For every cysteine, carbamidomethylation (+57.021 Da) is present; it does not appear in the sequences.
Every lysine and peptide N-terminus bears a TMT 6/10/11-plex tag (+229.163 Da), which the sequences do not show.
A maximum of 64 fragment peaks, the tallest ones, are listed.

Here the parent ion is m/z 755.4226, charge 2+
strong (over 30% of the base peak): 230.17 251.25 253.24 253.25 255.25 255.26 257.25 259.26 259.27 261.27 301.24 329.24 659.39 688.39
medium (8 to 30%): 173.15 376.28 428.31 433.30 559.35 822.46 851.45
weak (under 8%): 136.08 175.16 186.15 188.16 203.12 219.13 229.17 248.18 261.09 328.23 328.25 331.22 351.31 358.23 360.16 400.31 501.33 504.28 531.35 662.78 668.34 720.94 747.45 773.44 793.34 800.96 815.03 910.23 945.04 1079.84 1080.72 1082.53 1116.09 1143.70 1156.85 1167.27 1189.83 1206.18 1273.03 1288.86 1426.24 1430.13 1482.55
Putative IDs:
1. VVMEYPEGK | 0.99
Mods: only the fixed ones | Calculated mass: 1508.8314 Da | Mass error: -0.5 ppm | Explained intensity: 34% | Cleavages seen: 7 of 8 | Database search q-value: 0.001
Peaks accounted for: 376.28 = y1, 433.30 = y2, 659.39 = y4, 822.46 = y5, 1082.53 = y7, 329.24 = b1, 428.31 = b2, 559.35 = b3, 688.39 = b4, 851.45 = b5, 301.24 = a1, 400.31 = a2, 531.35 = a3, 360.16 = VME internal, 136.08 = immonium Y, 230.17 = tag ion

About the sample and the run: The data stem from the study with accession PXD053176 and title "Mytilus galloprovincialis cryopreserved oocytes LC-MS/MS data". Sample: Mytilus galloprovincialis. Conditions of this sample: material: oocytes; multiplexed conditions: seawater control, DMSO 1.5 M, ethylene glycol 1.5 M, each cryoprotectant with flash freezing or monitored slow freezing; fraction: 7. Proteins were subjected to digestion with trypsin. Measured on LTQ Orbitrap Elite.